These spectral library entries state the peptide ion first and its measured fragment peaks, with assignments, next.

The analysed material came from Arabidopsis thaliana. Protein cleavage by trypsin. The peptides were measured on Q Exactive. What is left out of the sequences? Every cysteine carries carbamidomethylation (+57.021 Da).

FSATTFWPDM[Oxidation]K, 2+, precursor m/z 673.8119
#1 120.0720 <370>
#2 120.0820 <10000> [imm. F]
#3 129.1030 <1964> [y1-18]
#4 130.0880 <461> [y1-17]
#5 131.0830 <291> [internal SA-28]
#6 136.0760 <2524>
#7 145.0980 <269> [internal AT-28]
#8 147.1130 <991> [y1]
#9 159.0780 <372> [internal SA]
#10 159.0920 <1202> [imm. W]
#11 162.0920 <1226>
#12 173.0930 <422> [internal AT]
#13 173.1300 <375>
#14 175.1210 <437>
#15 185.0930 <468> [internal PD-28]
#16 185.1660 <1147>
#17 191.1190 <314>
#18 197.1290 <323>
#19 199.1810 <313>
#20 201.1240 <724>
#21 207.1140 <2800> [a2]
#22 213.0890 <323> [internal PD]
#23 213.1620 <255>
#24 217.0980 <3452> [b2-18]
#25 221.1300 <451> [internal TF-28]
#26 230.0780 <969>
#27 230.1520 <1207> [y2-64]
#28 231.1150 <280> [internal TF-18]
#29 235.1090 <2025> [b2]
#30 235.1460 <2966>
#31 242.1160 <268>
#32 243.1380 <247>
#33 249.1240 <313> [internal TF]
#34 256.1300 <330>
#35 261.1560 <243>
#36 263.1400 <3496>
#37 276.1360 <248>
#38 276.1690 <283>
#39 288.1340 <1511> [b3-18]
#40 294.1500 <3303> [y2]
#41 306.1540 <271>
#42 325.1520 <290>
#43 332.1640 <361>
#44 334.1570 <404> [internal FW]
#45 343.1630 <1658>
#46 360.1250 <1054> [internal PDM[Oxidation]]
#47 374.2420 <748>
#48 376.2260 <1205>
#49 378.1350 <323>
#50 389.1870 <320> [b4-18]
#51 409.1800 <435> [y3]
#52 421.2160 <285>
#53 442.2310 <4917> [y4-64]
#54 446.2080 <261>
#55 454.2170 <331>
#56 461.2750 <933>
#57 472.2220 <431>
#58 488.2140 <679> [y4-18]
#59 490.2320 <353> [b5-18]
#60 506.2310 <8384> [y4]
#61 560.3470 <254>
#62 591.2890 <270>
#63 628.3110 <1663> [y5-64]
#64 671.3730 <243>
#65 692.3120 <2710> [y5]
#66 773.4600 <1486>
#67 775.3820 <347> [y6-64]
#68 790.4320 <316>
#69 817.4180 <270>
#70 839.3820 <807> [y6]
#71 858.4410 <255>
#72 872.4890 <337>
#73 874.5050 <3823>
#74 876.4260 <1102> [y7-64]
#75 940.4260 <782> [y7]
#76 973.5690 <1218>
#77 977.4640 <405>
#78 978.4900 <304>
#79 1002.5930 <279>
#80 1031.5530 <276>
#81 1041.4709 <760> [y8]
#82 1048.5090 <449> [y9-64]
#83 1086.6500 <1337>
#84 1112.5070 <290> [y9]
Confidence: 99%

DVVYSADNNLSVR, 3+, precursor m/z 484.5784
#1 120.0820 <9355>
#2 127.0880 <704>
#3 129.1030 <6699>
#4 130.0660 <706>
#5 130.0870 <2252>
#6 133.0440 <3242>
#7 133.0610 <778>
#8 136.0770 <10000> [imm. Y]
#9 143.1190 <898>
#10 147.1140 <3389>
#11 153.0670 <615>
#12 155.1190 <542>
#13 156.0780 <547>
#14 157.1350 <545>
#15 158.0930 <608> [y1-17]
#16 159.0770 <629>
#17 166.0620 <657>
#18 169.0990 <753>
#19 169.1350 <1122>
#20 171.1130 <543>
#21 175.1200 <3711> [y1]
#22 181.0980 <728>
#23 183.1140 <1035>
#24 185.1660 <2217>
#25 186.1250 <1940>
#26 187.1090 <6621> [a2]
#27 187.1450 <1791>
#28 192.1030 <2285>
#29 197.1290 <834>
#30 199.0730 <641>
#31 199.1090 <660>
#32 199.1820 <1709>
#33 200.1410 <623>
#34 201.1250 <1417>
#35 204.1350 <8115>
#36 213.1620 <643>
#37 215.1040 <2886> [b2]
#38 219.1500 <1006>
#39 223.1090 <694>
#40 228.1360 <637>
#41 229.1180 <753>
#42 235.1460 <1919>
#43 237.1250 <977>
#44 244.1670 <1054>
#45 251.1510 <1792>
#46 257.1400 <958>
#47 262.0870 <687>
#48 263.1400 <936>
#49 274.1890 <717> [y2]
#50 285.1360 <2233>
#51 290.0820 <1107>
#52 314.1730 <722> [b3]
#53 327.6870 <546>
#54 346.2260 <704>
#55 354.1590 <521>
#56 359.2070 <880>
#57 361.2220 <3423> [y3]
#58 364.2360 <4448>
#59 367.2000 <8423>
#60 372.1700 <605>
#61 389.1520 <1078>
#62 398.2220 <1071>
#63 466.2710 <3816>
#64 467.2660 <728>
#65 474.3060 <1409> [y4]
#66 490.2640 <570>
#67 495.2240 <892>
#68 511.3060 <1884>
#69 537.3160 <602>
#70 547.7730 <616>
#71 550.2770 <592>
#72 568.2880 <600>
#73 577.3020 <2074>
#74 580.3300 <1251>
#75 588.3490 <820> [y5]
#76 595.3120 <3413>
#77 598.3400 <1407>
#78 604.3180 <921>
#79 628.3170 <833>
#80 642.2940 <886>
#81 663.3700 <1109>
#82 666.3570 <530>
#83 681.3780 <1364>
#84 688.8750 <954>
#85 699.3840 <874>
#86 702.3970 <887> [y6]
#87 746.3720 <679>
#88 750.3990 <533>
#89 752.4010 <603>
#90 753.3980 <1691>
#91 755.3670 <2839>
#92 756.3590 <788>
#93 785.3950 <710>
#94 800.3950 <513> [y7-17]
#95 817.4240 <837> [y7]
#96 873.4130 <569>
#97 888.4560 <738> [y8]
#98 958.4610 <552> [y9-17]
#99 975.4920 <1606> [y9]
#100 988.4590 <879>
Confidence: 99%

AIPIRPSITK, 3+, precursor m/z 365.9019
#1 120.0820 <2360>
#2 129.1030 <4365> [y1-18]
#3 130.0870 <3330> [y1-17]
#4 130.0970 <146>
#5 136.0760 <554>
#6 141.1040 <256>
#7 143.1190 <229>
#8 144.0810 <598>
#9 147.1140 <3933> [y1]
#10 155.0820 <134>
#11 157.1340 <10000> [a2]
#12 158.0940 <358>
#13 166.0630 <147>
#14 166.0880 <281>
#15 171.1140 <139>
#16 173.1290 <578>
#17 175.1200 <1803>
#18 183.1140 <442>
#19 183.1500 <1390>
#20 185.1290 <1670> [b2]
#21 187.1460 <399>
#22 197.1300 <439>
#23 199.1820 <433>
#24 201.1250 <738>
#25 202.1080 <315>
#26 204.1360 <441>
#27 207.1140 <157>
#28 211.1450 <382>
#29 212.1420 <284>
#30 213.1230 <213>
#31 215.1410 <152>
#32 221.1290 <1454>
#33 230.1510 <883> [y2-18]
#34 235.1190 <306>
#35 243.1480 <488>
#36 243.1760 <294>
#37 244.1670 <146>
#38 248.1620 <2084> [y2]
#39 249.1250 <318>
#40 251.1520 <359>
#41 253.1670 <404>
#42 267.1350 <147>
#43 270.1910 <164>
#44 276.1700 <534>
#45 286.1510 <496>
#46 288.2050 <360>
#47 304.1620 <831>
#48 304.5290 <2617> [y8^3+]
#49 309.7100 <154>
#50 318.7150 <1177>
#51 325.2240 <136>
#52 332.7130 <380>
#53 339.2510 <138>
#54 348.1680 <804>
#55 350.2200 <490>
#56 351.2200 <528> [y6^2+]
#57 374.2290 <337>
#58 383.2360 <526>
#59 385.2580 <365>
#60 389.1910 <145>
#61 403.2320 <685>
#62 407.7630 <1794> [y7^2+]
#63 411.2220 <158>
#64 414.2770 <161>
#65 416.2070 <170>
#66 432.2630 <166>
#67 447.2850 <465> [y8-18^2+]
#68 447.7780 <580> [y8-17^2+]
#69 454.2810 <129> [internal IRPS]
#70 456.2900 <4792> [y8^2+]
#71 507.2600 <435>
#72 514.2660 <331>
#73 516.3130 <292>
#74 523.3400 <317>
#75 533.3260 <511>
#76 534.3170 <149>
#77 539.3680 <281>
#78 545.3350 <540> [y5]
#79 549.3180 <334>
#80 551.3320 <2654> [internal PIRPS]
#81 559.2960 <130>
#82 567.3640 <406>
#83 620.3490 <427>
#84 624.3910 <139>
#85 634.4020 <294>
#86 636.4230 <4639>
#87 650.3980 <383>
#88 664.4180 <3618> [internal PIRPSI]
#89 668.4130 <435>
#90 684.3950 <376>
#91 686.4160 <134>
#92 687.3590 <163>
#93 701.4360 <695> [y6]
#94 721.4480 <934>
#95 737.4710 <1367>
#96 747.4560 <947>
#97 765.4640 <1398>
#98 782.4840 <305>
#99 783.4760 <733>
#100 814.5230 <698> [y7]
Confidence: 99%

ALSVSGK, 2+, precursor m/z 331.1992
#1 120.0820 <1860>
#2 129.1030 <2981> [y1-18]
#3 130.0870 <1100> [y1-17]
#4 141.1030 <107>
#5 147.1140 <2146> [y1]
#6 157.1340 <10000> [a2]
#7 159.1140 <1544>
#8 165.1030 <186>
#9 173.1290 <103> [internal LS-28]
#10 175.1210 <294>
#11 185.1290 <1785> [b2]
#12 186.1240 <715> [y2-18]
#13 187.1090 <1165> [y2-17]
#14 201.1240 <135> [internal LS]
#15 204.1350 <2617> [y2]
#16 218.1510 <146>
#17 231.1150 <148>
#18 242.1870 <119>
#19 254.1530 <115> [b3-18]
#20 256.1300 <171>
#21 273.1570 <613> [y3-18]
#22 274.1410 <110> [y3-17]
#23 275.2110 <138>
#24 276.1350 <139>
#25 282.1810 <107>
#26 286.6750 <118> [y6-18^2+]
#27 291.1680 <8140> [y3]
#28 313.1510 <164>
#29 325.2230 <106>
#30 372.2280 <160> [y4-18]
#31 388.2940 <176>
#32 390.2360 <1373> [y4]
#33 418.2680 <164>
#34 424.2210 <132>
#35 459.2610 <147> [y5-18]
#36 477.2690 <8101> [y5]
#37 479.2680 <133>
#38 487.2550 <735>
#39 498.3370 <106>
#40 499.3230 <317>
#41 516.3530 <107>
#42 549.3020 <108>
#43 572.3440 <372> [y6-18]
#44 590.3500 <738> [y6]
Confidence: 99%

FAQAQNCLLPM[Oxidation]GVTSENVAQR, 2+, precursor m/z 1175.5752
#1 120.0820 <189> [imm. F]
#2 175.1200 <502> [y1]
#3 183.0780 <104>
#4 191.1190 <132> [a2]
#5 200.1040 <416> [internal AQ]
#6 219.1150 <377> [b2]
#7 243.1100 <153> [internal QN]
#8 271.1420 <198> [internal AQA]
#9 275.0830 <382> [internal NC]
#10 303.1800 <452> [y2]
#11 311.1350 <128>
#12 319.1790 <129> [a3]
#13 328.1630 <190> [internal QAQ]
#14 347.1730 <1081> [b3]
#15 373.1900 <112>
#16 374.2150 <1164> [y3]
#17 386.1160 <359>
#18 388.1650 <579> [internal NCL]
#19 401.1870 <130> [b4-17]
#20 403.1400 <161> [internal QNC]
#21 418.2120 <728> [b4]
#22 435.2360 <150>
#23 442.2000 <115>
#24 473.2820 <380> [y4]
#25 484.2240 <199>
#26 494.2000 <135>
#27 499.2030 <343>
#28 501.2520 <366> [internal NCLL]
#29 502.2460 <137>
#30 516.2230 <164> [internal QNCL]
#31 546.2700 <488> [b5]
#32 585.2090 <186>
#33 587.3370 <813> [y5]
#34 607.2850 <182>
#35 612.2880 <137>
#36 643.2870 <346> [b6-17]
#37 648.3120 <121>
#38 652.8150 <171> [y12^2+]
#39 653.3070 <132>
#40 660.3080 <604> [b6]
#41 683.3190 <177>
#42 698.3050 <137>
#43 700.3480 <153> [y13-18^2+]
#44 712.3140 <203>
#45 716.3660 <403> [y6]
#46 728.3790 <111>
#47 734.3580 <113>
#48 788.3440 <119>
#49 803.4240 <795>
#50 804.4120 <166>
#51 811.3820 <121>
#52 820.3350 <326> [b7]
#53 842.4190 <137>
#54 847.4080 <121>
#55 888.3990 <197>
#56 889.4230 <115>
#57 901.4370 <122>
#58 904.4520 <1815> [y8]
#59 915.4360 <117>
#60 916.4010 <430> [b8-17]
#61 918.4460 <153>
#62 933.4220 <602> [b8]
#63 1003.5210 <322> [y9]
#64 1028.4980 <129> [b9-18]
#65 1029.4880 <448> [b9-17]
#66 1046.5040 <575> [b9]
#67 1047.5250 <152>
#68 1060.5420 <1177> [y10]
#69 1143.5780 <149> [b10]
#70 1207.5770 <132> [y11]
#71 1213.6080 <200>
#72 1222.6169 <166>
#73 1223.6100 <191>
#74 1240.6331 <9663> [y12-64]
#75 1287.6030 <512> [y12-17]
#76 1289.6260 <146>
#77 1304.6331 <10000> [y12]
#78 1353.7159 <1359> [y13-64]
#79 1417.7200 <1556> [y13]
#80 1466.8210 <625>
#81 1467.7850 <367>
#82 1530.7990 <637> [y14]
#83 1626.8160 <526>
#84 1627.8480 <317>
#85 1690.8170 <369> [y15]
#86 1691.7980 <275>
#87 1740.8810 <655> [y16-64]
#88 1804.8630 <447> [y16]
#89 1932.9510 <140> [y17]
Confidence: 99%

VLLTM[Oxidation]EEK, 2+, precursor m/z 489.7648
#1 120.0820 <452>
#2 129.0670 <380>
#3 129.1030 <1646> [y1-18]
#4 130.0870 <820> [y1-17]
#5 131.0820 <246>
#6 133.0440 <719>
#7 136.0770 <3093>
#8 146.0610 <247>
#9 147.1140 <1482> [y1]
#10 159.0770 <706>
#11 173.1300 <296>
#12 175.0890 <424>
#13 175.1200 <1714>
#14 181.0620 <318>
#15 185.0930 <329>
#16 185.1660 <10000> [a2]
#17 187.1450 <458> [internal LT-28]
#18 197.1290 <712> [internal LT-18]
#19 199.0730 <236>
#20 199.1080 <233>
#21 199.1810 <686> [internal LL-28]
#22 213.1610 <4614> [b2]
#23 213.1830 <275>
#24 215.1400 <818> [internal LT]
#25 217.0830 <705>
#26 227.1750 <222> [internal LL]
#27 245.0780 <411>
#28 246.1570 <1237>
#29 247.1110 <637>
#30 249.0910 <238> [internal TM[Oxidation]]
#31 258.1470 <933> [y2-18]
#32 262.0870 <406>
#33 276.1560 <1409> [y2]
#34 277.0870 <248> [internal M[Oxidation]E]
#35 290.1160 <257>
#36 306.1600 <328>
#37 307.1440 <1292>
#38 364.4250 <228>
#39 387.1900 <972> [y3-18]
#40 405.2020 <302> [y3]
#41 413.5460 <233>
#42 420.2280 <308>
#43 506.2680 <261>
#44 538.2620 <242>
#45 546.2370 <221>
#46 552.2370 <1390> [y4]
#47 570.7880 <716>
#48 584.3500 <393>
#49 589.2860 <2217> [y5-64]
#50 619.3200 <1296>
#51 619.8120 <281>
#52 620.3070 <1048>
#53 633.3090 <249>
#54 653.2840 <3833> [y5]
#55 684.3580 <793>
#56 691.3440 <1582>
#57 702.3710 <6655> [y6-64]
#58 748.3530 <770> [y6-18]
#59 766.3690 <7188> [y6]
#60 815.4590 <1443> [y7-64]
#61 822.3960 <303>
#62 879.4430 <1782> [y7]
Confidence: 99%